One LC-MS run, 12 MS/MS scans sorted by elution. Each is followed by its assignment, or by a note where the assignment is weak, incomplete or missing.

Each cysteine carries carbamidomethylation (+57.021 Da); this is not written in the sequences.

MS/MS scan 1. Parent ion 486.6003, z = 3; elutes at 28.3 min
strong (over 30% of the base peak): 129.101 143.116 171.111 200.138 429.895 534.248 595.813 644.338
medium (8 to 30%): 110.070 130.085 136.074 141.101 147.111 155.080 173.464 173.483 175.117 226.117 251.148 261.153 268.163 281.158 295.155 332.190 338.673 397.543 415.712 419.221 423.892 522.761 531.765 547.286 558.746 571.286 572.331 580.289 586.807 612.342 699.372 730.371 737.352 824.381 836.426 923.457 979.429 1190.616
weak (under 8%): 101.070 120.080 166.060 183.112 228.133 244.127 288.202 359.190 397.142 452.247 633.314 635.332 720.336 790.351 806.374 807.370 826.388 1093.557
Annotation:
immonium H	110.07
y1-H2O+	129.10
y1-NH3+	130.09
a2+	143.12
y1+	147.11
int PG	155.08
b2+	171.11
y2-H2O+	244.13
b3+	268.16
y3+	359.19
y11+++	397.54
y12+++	429.90
int PPGLS	452.25
y10++	547.29
y11-H2O++	586.81
y11++	595.81
y5+	612.34
y12-H2O++	635.33
y12++	644.34
y6+	699.37
y7+	836.43
y8+	923.46
y10+	1093.56
y11+	1190.62
Peptide: VAPPGLSHSPRPDK (prob. 99%)

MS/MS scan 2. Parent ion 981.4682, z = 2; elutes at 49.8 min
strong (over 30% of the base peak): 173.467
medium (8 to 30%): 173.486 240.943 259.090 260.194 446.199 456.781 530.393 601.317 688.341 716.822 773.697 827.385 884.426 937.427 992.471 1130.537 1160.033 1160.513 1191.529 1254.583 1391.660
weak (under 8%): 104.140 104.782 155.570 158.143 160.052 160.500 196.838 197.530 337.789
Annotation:
b2+	259.09
y2+	260.19
y5+	601.32
y6+	688.34
y11+	1191.53
y13+	1391.66
Peptide: EEIAQTVSNNSTSPEDIK (prob. 90%)

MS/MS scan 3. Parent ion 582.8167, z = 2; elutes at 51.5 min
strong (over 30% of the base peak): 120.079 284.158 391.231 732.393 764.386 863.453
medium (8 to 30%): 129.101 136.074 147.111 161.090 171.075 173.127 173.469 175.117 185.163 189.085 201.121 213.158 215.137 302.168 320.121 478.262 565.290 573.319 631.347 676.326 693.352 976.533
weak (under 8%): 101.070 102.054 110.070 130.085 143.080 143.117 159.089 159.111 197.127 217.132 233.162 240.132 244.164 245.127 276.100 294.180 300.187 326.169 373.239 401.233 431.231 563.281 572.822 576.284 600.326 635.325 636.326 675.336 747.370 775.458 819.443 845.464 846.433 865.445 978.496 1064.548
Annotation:
immonium Q	101.07
immonium F	120.08
y1-H2O+	129.10
y1-NH3+	130.09
y1+	147.11
a2+	161.09
b2-H2O+	171.08
int SL-CO	173.13
int LV-CO	185.16
b2+	189.09
int SL	201.12
int LV	213.16
int PF-CO	217.13
int PF	245.13
b3-H2O+	284.16
y2+	294.18
int SLV	300.19
b3+	302.17
a4+	373.24
y3+	391.23
b4+	401.23
y4+	478.26
y5+	565.29
b6+	600.33
y6-H2O+	675.34
y6-NH3+	676.33
y6+	693.35
y7+	764.39
y8-NH3+	846.43
y8+	863.45
y9+	976.53
Peptide: TSLVAQSSPFK (prob. 99%)

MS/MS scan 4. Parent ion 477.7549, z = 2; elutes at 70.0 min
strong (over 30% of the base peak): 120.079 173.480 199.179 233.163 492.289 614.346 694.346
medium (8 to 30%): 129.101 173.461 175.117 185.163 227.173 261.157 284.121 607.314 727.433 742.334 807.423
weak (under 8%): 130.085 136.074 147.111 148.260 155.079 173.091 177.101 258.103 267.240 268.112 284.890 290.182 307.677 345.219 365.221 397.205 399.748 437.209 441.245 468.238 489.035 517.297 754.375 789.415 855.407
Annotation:
immonium F	120.08
y1+	175.12
a2+	233.16
b2+	261.16
y3+	345.22
y4+	492.29
y5+	607.31
y6+	694.35
y7-H2O+	789.42
y7+	807.42
Peptide: FLSDFGIR (prob. 95%)

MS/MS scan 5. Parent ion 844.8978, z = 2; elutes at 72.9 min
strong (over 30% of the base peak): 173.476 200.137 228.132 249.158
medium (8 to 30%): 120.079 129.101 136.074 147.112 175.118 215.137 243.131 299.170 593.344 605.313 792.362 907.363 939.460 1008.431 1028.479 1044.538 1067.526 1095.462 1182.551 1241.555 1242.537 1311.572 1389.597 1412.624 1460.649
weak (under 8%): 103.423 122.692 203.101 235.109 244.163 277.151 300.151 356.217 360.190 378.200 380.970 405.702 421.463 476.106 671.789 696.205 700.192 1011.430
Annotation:
immonium F	120.08
immonium Y	136.07
y1+	175.12
a2+	249.16
b2+	277.15
b3-H2O+	360.19
b3+	378.20
y5+	593.34
y8+	939.46
y9+	1067.53
y10+	1182.55
y11+	1311.57
y12+	1412.62
Peptide: YITEDQSCVSAFLR (prob. 99%)

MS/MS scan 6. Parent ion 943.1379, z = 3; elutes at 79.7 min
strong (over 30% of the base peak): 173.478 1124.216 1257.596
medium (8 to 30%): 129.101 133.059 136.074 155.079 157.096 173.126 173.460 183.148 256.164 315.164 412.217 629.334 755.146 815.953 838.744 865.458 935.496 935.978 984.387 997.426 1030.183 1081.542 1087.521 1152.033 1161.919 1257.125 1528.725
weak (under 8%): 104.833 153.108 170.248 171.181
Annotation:
y1-H2O+	129.10
a2+	173.13
b3+	315.16
b4+	412.22
y6+	629.33
y21++	1087.52
y22++	1152.03
Peptide: LSNPLESDTVETAGWGSLNNLGGRPDK (prob. 60%)

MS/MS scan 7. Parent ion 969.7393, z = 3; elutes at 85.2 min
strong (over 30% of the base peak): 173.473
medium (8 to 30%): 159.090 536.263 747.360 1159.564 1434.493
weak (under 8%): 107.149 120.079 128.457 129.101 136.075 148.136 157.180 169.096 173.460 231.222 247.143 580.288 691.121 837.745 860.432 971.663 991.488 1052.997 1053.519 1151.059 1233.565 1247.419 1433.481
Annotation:
y1-H2O+	129.10
immonium Y	136.08
immonium W	159.09
y4+	536.26
y10++	580.29
y6+	747.36
y7+	860.43
y8+	991.49
y10+	1159.56
b10+	1247.42
b12+	1433.48
b12+ isotope	1434.49
Peptide: KPDDWDEDMDGEWEPAMIPNPEYK (prob. 60%)

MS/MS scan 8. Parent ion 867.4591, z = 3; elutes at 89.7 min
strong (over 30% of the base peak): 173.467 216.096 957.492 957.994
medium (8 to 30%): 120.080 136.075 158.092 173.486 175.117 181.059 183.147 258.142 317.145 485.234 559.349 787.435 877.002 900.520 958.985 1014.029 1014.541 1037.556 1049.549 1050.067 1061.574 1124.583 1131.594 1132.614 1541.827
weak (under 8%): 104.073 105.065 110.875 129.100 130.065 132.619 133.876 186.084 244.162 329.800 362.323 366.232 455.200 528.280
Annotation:
immonium Y	136.08
y1-NH3+	158.09
y1+	175.12
b2+	216.10
int SVA	258.14
b3+	317.15
b5-H2O+	485.23
y7+	787.44
y8+	900.52
y17++	957.49
y17++ isotope	957.99
y18++	1014.03
y9+	1037.56
y19++	1049.55
y10+	1124.58
Peptide: SQTSVALPIYTSDLSHLALVEEAR (prob. 90%)

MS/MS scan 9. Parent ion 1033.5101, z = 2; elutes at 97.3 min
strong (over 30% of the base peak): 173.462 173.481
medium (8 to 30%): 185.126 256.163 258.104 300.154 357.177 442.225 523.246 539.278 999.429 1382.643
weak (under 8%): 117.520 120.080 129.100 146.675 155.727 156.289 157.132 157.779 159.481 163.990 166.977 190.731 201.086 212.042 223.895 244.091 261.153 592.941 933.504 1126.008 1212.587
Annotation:
immonium F	120.08
y1-H2O+	129.10
a2+	157.13
b2+	185.13
b3+	256.16
int AEG	258.10
y3+	261.15
int ALD	300.15
int NLVD	442.23
y5+	523.25
y9+	999.43
y13+	1382.64
Peptide: ALALDAEGNLVDDFVFDGGK (prob. 90%)

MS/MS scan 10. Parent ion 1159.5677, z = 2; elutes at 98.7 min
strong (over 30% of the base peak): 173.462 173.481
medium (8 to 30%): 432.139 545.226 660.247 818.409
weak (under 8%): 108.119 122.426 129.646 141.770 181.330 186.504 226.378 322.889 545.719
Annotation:
b3+	432.14
b4+	545.23
b5+	660.25
y8+	818.41
Peptide: (ac)-MEELDVEPSTTLIPGAGFNQK (prob. 60%)

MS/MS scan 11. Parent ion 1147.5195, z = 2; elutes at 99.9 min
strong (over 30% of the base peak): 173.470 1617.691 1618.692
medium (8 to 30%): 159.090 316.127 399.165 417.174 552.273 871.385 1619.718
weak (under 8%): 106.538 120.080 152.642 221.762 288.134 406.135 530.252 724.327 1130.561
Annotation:
immonium F	120.08
immonium W	159.09
a2+	288.13
b2+	316.13
b3-H2O+	399.17
b3+	417.17
b4+	530.25
y4+	552.27
y7+	871.39
y13+	1617.69
y13+ isotope	1618.69
Peptide: WETIFPDEEYIFGDFTER (prob. 90%)

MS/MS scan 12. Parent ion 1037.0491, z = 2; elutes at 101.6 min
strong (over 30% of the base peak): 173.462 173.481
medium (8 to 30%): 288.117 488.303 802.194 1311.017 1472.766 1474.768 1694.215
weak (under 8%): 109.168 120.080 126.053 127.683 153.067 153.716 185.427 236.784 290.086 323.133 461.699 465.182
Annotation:
b3+	288.12
y4+	488.30
y12+	1472.77
Peptide: TGELTVNECIQQLVDLLK (prob. 60%)

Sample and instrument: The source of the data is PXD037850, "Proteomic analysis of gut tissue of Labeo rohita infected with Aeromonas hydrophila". The sample comes from Labeo rohita. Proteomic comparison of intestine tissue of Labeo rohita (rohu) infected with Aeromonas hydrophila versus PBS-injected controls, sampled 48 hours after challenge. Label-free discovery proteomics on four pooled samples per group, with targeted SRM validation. Sample conditions: material: intestine tissue; treatment: vehicle (PBS injection); time: 48 hours post infection. Protease for the digest: trypsin. Spectra from Orbitrap Fusion, fragmentation method HCD.